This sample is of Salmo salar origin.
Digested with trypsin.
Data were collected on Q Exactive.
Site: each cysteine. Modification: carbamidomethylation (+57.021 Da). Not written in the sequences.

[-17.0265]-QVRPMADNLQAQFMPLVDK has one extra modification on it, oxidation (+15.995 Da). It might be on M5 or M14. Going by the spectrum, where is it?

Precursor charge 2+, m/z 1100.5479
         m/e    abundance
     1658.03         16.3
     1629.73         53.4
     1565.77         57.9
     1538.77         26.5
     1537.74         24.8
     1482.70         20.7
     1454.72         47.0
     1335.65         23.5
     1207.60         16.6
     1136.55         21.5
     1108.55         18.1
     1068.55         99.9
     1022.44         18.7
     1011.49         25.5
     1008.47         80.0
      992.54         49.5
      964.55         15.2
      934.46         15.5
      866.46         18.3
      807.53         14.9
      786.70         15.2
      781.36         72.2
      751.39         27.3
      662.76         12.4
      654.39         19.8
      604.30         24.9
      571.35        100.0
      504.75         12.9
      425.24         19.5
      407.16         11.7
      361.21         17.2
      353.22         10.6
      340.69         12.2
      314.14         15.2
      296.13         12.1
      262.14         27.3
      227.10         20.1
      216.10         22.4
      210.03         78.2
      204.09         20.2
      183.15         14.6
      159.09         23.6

The site that agrees with b11++ at 604.30, b7 at 781.36 and b12 at 1335.65 is M14 and not M5. Modified at M14: [-17.0265]-QVRPMADNLQAQFM[+15.9949]PLVDK.

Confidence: 99%
What each peak is: 262.14 (y2); 361.21 (y3); 571.35 (y5); 781.36 (b7); 504.75 (b9++); 1136.55 (b10); 1207.60 (b11); 604.30 (b11++); 1335.65 (b12); 1482.70 (b13); 1629.73 (b14); 654.39 (y6-CH4SO); 1108.55 (a10); 1454.72 (a13); 1068.55 (prec-CH4SO++)